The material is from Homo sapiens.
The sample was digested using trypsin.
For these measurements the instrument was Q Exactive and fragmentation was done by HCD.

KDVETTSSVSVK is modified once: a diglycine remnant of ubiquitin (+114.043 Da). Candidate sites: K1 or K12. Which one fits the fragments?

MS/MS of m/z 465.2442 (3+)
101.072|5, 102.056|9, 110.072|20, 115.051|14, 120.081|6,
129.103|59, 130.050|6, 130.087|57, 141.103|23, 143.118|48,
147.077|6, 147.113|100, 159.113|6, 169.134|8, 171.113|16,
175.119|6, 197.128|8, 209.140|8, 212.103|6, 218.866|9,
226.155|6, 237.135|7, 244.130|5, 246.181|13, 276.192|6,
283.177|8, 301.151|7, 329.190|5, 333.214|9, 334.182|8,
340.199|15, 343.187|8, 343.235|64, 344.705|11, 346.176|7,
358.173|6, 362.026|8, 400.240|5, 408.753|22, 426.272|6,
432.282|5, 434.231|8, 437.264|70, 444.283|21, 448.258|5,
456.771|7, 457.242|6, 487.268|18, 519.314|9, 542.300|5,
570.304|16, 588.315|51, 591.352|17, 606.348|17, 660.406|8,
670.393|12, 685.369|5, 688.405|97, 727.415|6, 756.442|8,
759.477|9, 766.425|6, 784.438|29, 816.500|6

The observation of y1+ at 147.113, y2+ at 246.181 and y6+ at 606.348 is consistent with K1 and inconsistent with K12. K[GG]DVETTSSVSVK, modified at K1.

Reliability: 99%
Peak labels: 102.056 = Imm-E | 129.103 = y1-H2O+ | 130.087 = y1-NH3+ | 147.113 = y1+ | 246.181 = y2+ | 333.214 = y3+ | 358.173 = b2+ | 432.282 = y4+ | 457.242 = b3+ | 519.314 = y5+ | 606.348 = y6+